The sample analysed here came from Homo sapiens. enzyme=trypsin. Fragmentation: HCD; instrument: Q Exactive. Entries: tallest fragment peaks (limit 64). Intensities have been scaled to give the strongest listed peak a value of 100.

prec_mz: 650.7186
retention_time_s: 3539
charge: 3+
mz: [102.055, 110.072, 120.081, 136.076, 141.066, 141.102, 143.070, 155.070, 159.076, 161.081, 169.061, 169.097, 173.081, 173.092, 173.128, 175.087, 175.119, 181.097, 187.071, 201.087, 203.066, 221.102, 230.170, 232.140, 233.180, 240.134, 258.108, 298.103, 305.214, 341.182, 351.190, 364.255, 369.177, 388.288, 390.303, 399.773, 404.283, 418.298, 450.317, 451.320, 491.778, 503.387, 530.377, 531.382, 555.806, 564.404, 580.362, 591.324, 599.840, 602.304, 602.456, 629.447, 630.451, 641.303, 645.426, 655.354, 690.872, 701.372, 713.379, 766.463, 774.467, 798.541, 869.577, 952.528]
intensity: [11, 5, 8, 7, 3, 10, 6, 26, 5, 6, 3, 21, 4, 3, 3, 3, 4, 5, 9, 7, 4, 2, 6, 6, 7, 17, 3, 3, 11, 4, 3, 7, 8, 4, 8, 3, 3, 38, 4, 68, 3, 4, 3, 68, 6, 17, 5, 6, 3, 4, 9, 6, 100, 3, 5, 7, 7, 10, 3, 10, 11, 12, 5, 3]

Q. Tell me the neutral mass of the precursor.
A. Result 1949.134 Da; calc: (m/z − 1.00728) × 3.

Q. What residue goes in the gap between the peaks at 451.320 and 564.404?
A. Delta = 113.084; match: leucine or isoleucine (L/I) (residue mass 113.084).

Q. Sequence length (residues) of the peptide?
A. Residues: 13.

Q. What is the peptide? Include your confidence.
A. [TMTpro]-LLVPAAEGEDSLK[TMTpro]
Estimated probability: 99%

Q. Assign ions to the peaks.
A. 630.451 [b3]; 531.382 [b2]; 451.320 [y1]; 418.298 [b1]; 169.097 [int(PA)]; 240.134 [int(PAA)]; 564.404 [y2]; 798.541 [b5]; 305.214 [whole tag]; 102.055 [imm. E]; 766.463 [y4]; 141.102 [int(PA-CO)]; 187.071 [int(EG)]; 602.456 [a3]; 390.303 [a1]; 369.177 [int(PAAE)]; 201.087 [int(AE)]; 159.076 [int(EG-CO)]; 869.577 [b6]; 203.066 [int(DS)]; 503.387 [a2]; 258.108 [int(AEG)]; 952.528 [y6]; 173.092 [int(AE-CO)]; 169.061 [int(EG-H2O)]

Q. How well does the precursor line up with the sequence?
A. The computed m/z is 650.7183; the error is therefore +0.5 ppm.

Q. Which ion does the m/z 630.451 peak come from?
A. The peak at m/z 630.451 belongs to b3, i.e. the first 3 residues (LLV), charge 1+.

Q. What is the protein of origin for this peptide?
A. KH domain-containing RNA-binding protein QKI (QKI, Q96PU8), residues 178 to 190.

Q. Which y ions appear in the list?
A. y1, y2, y4 and y6.